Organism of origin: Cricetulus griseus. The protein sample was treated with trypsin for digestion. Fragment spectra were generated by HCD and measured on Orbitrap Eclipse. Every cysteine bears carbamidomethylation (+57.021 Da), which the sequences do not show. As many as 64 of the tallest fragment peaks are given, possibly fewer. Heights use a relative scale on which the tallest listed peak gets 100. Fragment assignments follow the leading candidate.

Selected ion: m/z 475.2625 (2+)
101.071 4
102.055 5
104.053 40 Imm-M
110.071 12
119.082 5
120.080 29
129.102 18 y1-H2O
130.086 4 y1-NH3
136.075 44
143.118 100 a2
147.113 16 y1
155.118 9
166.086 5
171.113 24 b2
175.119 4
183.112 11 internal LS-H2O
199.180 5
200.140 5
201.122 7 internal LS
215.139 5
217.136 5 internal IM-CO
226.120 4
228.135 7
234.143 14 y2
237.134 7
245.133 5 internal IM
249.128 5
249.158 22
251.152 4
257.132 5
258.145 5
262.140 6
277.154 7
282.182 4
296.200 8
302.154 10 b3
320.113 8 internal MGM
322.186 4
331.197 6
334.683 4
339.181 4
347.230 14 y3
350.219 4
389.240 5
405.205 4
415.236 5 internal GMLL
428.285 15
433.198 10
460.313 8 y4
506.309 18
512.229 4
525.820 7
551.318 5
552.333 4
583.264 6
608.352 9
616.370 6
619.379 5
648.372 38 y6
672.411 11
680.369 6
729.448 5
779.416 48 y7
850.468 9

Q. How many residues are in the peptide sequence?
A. The peptide is 9 residues long.

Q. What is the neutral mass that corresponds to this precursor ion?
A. Applying (m/z − 1.00728) × 2 yields 948.510 Da.

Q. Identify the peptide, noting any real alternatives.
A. GIMGMLLSK
How sure: high, 99%

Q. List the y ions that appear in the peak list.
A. y1, y2, y3, y4, y6 and y7.

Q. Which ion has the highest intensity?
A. m/z 143.118 is labelled a2, which refers to the first 2 residues (GI), charge 1+, minus CO.

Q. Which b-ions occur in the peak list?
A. b2 and b3.

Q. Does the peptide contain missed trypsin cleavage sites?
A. The peptide contains none.